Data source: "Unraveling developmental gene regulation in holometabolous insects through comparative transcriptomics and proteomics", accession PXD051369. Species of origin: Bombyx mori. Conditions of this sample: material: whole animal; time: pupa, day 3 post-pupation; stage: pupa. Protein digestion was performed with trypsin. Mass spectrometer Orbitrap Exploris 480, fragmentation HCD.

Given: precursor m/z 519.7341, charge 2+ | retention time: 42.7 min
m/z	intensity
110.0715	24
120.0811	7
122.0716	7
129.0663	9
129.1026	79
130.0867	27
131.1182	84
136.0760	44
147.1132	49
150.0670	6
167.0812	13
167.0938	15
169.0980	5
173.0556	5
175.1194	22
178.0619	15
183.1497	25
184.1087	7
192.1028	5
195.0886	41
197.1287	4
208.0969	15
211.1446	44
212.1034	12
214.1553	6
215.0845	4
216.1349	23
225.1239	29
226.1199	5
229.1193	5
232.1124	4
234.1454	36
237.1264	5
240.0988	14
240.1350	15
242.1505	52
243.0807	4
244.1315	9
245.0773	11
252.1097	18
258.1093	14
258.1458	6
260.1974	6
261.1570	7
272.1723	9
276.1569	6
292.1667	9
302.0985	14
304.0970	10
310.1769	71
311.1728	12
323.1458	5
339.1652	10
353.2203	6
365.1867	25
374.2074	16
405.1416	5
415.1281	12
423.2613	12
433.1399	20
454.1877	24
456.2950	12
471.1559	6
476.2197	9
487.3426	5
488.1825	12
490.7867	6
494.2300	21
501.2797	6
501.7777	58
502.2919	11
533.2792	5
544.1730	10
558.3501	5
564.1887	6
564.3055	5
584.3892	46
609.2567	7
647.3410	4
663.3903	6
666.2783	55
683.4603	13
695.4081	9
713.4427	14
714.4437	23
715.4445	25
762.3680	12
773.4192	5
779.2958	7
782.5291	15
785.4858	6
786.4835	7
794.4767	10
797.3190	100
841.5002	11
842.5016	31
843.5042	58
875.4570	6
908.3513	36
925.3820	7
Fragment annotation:
y_1-H2O	129.1026
y_1-NH3	130.0867
y_1	147.1132
a_2	214.1553
y_2-H2O	216.1349
b_2-NH3	225.1239
y_2	234.1454
b_2	242.1505
GDE internal	302.0985
MGD internal	304.0970
y_3	365.1867
MGDE internal	433.1399
y_8-H2O²⁺	454.1877
y_4-H2O	476.2197
y_4	494.2300
y_5	609.2567
y_6	666.2783
y_7	797.3190
y_8-NH3	908.3513
y_8	925.3820
Matches: {"LQMGDEMSK": 0.99}
Modified residues: none; Formula: C41H71N11O16S2; Error: +1.4 ppm; Share of listed intensity explained: 35%; Cleavages seen: 8 of 8; Observed mass: 1037.454 Da